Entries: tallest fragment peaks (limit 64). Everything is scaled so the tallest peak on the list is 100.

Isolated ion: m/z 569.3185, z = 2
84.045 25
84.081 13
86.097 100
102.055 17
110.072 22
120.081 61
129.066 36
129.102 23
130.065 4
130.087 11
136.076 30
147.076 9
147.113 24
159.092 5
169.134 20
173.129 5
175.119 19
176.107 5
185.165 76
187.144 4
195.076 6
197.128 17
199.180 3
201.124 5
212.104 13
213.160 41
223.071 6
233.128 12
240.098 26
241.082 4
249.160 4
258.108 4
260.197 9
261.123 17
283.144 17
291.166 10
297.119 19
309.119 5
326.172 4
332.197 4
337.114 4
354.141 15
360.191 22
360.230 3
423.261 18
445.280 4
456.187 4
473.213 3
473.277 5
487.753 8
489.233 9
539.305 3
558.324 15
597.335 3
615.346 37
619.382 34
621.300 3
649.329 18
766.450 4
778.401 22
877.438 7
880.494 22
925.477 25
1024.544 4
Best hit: IVFYGPGLSGK (99%)
Modifications: none
Molecular formula: C55H84N12O14
Calculated monoisotopic mass: 1136.6230 Da
Bond coverage: 7 of 10
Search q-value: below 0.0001
Protein's organism: Myxococcus xanthus
Measured neutral mass: 1136.622 Da
Order not shown by the fragments: P6-L8, S9-G10
Ions assigned: 86.097 [immonium L/I] | 185.165 [a(2)] | 120.081 [immonium F] | 213.160 [b(2)] | 615.346 [y(7)] | 136.076 [immonium Y] | 925.477 [y(9)] | 147.113 [y(1)] | 129.102 [y(1)-H2O] | 558.324 [y(6)] | 212.104 [internal-GPG] | 84.081 [immonium K-NH3] | 130.087 [y(1)-NH3] | 291.166 [y(3)] | 173.129 [internal-LS-CO] | 201.124 [internal-LS] | 1024.544 [y(10)] | 360.230 [b(3)] | 597.335 [y(7)-H2O]

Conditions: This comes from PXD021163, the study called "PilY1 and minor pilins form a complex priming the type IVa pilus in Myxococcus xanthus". The sample originates from Myxococcus xanthus DK 1622. Conditions of this sample: strain: DK1622 derivative. Protease used: trypsin. Spectrometer: Q Exactive.